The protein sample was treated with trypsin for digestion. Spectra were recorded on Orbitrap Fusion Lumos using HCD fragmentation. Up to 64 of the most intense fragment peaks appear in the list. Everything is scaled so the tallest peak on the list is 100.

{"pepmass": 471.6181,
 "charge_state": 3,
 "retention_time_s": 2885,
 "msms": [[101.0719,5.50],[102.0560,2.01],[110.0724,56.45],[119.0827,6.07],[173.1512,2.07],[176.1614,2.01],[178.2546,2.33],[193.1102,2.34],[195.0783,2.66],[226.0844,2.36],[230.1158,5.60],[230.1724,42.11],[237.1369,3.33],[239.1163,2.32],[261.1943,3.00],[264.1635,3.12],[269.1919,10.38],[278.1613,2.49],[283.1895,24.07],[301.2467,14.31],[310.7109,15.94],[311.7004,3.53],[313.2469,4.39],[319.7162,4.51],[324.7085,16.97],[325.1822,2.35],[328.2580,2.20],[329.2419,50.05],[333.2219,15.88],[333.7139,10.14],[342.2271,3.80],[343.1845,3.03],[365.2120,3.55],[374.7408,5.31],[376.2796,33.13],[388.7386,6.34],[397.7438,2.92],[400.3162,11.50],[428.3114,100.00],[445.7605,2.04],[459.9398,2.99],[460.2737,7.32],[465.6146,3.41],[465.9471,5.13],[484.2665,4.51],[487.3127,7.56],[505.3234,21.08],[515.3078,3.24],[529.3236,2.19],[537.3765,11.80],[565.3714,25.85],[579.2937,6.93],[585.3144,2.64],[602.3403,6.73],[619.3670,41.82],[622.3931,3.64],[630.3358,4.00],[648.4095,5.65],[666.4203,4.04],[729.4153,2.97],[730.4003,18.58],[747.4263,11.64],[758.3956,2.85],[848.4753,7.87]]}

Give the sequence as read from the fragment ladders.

Precursor (3+) at m/z 471.6181: neutral mass 1411.832 Da.

y series, C-terminal residue first, counted from water plus a proton (19.018):
y1 376.2796: +357.2618 = K(+229.16)
y2 505.3234: +129.0438 = E
y3 619.3670: +114.0436 = N
y4 747.4263: +128.0593 = Q
y5 848.4753: +101.0490 = T
How far from the last y ion to MH+? 564.36 = residues left unassigned

With a proton (1.007) as the starting point, the b ladder from the N-terminus reads:
b1 329.2419: +328.2346 = V with the terminal +229.16
b2 428.3114: +99.0695 = V
b3 565.3714: +137.0600 = H
b4 666.4203: +101.0489 = T

Answer: the peptide is [+229.1629]-VVHTQNEK[+229.1629], with calculated mass 1411.819 Da.

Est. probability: 99%
Peak assignments: 376.28 = y1, 505.32 = y2, 619.37 = y3, 747.43 = y4, 848.48 = y5, 329.24 = b1, 428.31 = b2, 565.37 = b3, 283.19 = b3 2+, 666.42 = b4, 333.71 = b4 2+, 397.74 = b5 2+, 487.31 = y2-H2O, 602.34 = y3-NH3, 729.42 = y4-H2O, 730.40 = y4-NH3, 365.21 = y4-H2O 2+, 484.27 = y6-H2O 2+, 648.41 = b4-H2O, 324.71 = b4-H2O 2+, 388.74 = b5-H2O 2+, 445.76 = b6-H2O 2+, 301.25 = a1, 400.32 = a2, 537.38 = a3, 465.61 = prec-H2O 3+, 465.95 = prec-NH3 3+, 230.12 = TQ internal, 237.14 = VH internal, 239.12 = HT internal, 101.07 = imm(Q), 102.06 = imm(E), 110.07 = imm(H), 230.17 = whole tag